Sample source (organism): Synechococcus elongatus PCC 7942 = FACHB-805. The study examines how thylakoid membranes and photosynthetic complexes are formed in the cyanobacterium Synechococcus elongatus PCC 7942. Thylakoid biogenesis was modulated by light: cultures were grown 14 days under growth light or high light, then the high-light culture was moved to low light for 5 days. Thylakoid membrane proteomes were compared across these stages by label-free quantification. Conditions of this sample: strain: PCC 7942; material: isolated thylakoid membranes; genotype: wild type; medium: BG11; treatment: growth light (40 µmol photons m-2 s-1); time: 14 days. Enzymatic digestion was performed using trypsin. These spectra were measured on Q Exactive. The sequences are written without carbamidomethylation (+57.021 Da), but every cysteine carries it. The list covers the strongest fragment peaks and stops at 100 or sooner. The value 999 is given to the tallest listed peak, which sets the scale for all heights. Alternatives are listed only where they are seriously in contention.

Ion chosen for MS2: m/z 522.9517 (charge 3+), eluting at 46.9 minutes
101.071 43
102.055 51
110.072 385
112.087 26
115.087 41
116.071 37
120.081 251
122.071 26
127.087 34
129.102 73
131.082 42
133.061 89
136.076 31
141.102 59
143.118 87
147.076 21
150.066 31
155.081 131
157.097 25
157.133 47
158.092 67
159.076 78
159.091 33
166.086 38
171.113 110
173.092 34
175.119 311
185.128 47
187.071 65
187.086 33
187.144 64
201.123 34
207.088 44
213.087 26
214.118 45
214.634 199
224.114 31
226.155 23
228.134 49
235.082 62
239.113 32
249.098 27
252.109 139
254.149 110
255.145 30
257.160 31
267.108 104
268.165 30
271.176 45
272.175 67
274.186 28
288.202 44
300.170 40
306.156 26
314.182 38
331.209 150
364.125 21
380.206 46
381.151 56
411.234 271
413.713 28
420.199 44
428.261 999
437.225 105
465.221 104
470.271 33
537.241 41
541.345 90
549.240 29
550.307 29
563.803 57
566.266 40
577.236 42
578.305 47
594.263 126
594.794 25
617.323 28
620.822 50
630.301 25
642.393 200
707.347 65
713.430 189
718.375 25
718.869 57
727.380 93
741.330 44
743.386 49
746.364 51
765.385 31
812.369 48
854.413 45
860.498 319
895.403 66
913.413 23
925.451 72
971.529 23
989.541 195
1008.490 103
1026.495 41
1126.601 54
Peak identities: 175.119 -> y1 | 274.186 -> y2 | 331.209 -> y3 | 428.261 -> y4 | 214.634 -> y4++ | 541.345 -> y5 | 271.176 -> y5++ | 642.393 -> y6 | 713.430 -> y7 | 860.498 -> y8 | 989.541 -> y9 | 1126.601 -> y10 | 563.803 -> y10++ | 620.822 -> y11++ | 727.380 -> y14++ | 171.113 -> b2 | 228.134 -> b3 | 578.305 -> b6 | 707.347 -> b7 | 854.413 -> b8 | 925.451 -> b9 | 1026.495 -> b10 | 158.092 -> y1-NH3 | 257.160 -> y2-NH3 | 314.182 -> y3-NH3 | 411.234 -> y4-NH3 | 971.529 -> y9-H2O | 718.375 -> y14-H2O++ | 718.869 -> y14-NH3++ | 1008.490 -> b10-H2O | 143.118 -> a2 | 550.307 -> a6 | 127.087 -> internal PG-CO | 129.102 -> internal GV-CO | 155.081 -> internal PG | 157.097 -> internal GV | 173.092 -> internal AT | 214.118 -> internal VN | 224.114 -> internal NH-CO | 239.113 -> internal HE-CO | 249.098 -> internal HE-H2O | 252.109 -> internal NH | 254.149 -> internal PGV | 267.108 -> internal HE | 268.165 -> internal IPG | 381.151 -> internal NHE | 102.055 -> imm(E) | 110.072 -> imm(H) | 112.087 -> imm(R-NH3) | 120.081 -> imm(F)
Putative peptide: IGGVNHEFATIPGVR
ID confidence: 99%
Could also be: -
Elemental formula: C70H111N21O20
Calculated monoisotopic mass: 1565.8314 Da
Mass error: +1.2 ppm
Protein match: DNA-directed RNA polymerase subunit alpha (rpoA, Q31L30)
Species: Synechococcus elongatus
Residues whose order the peaks leave open: none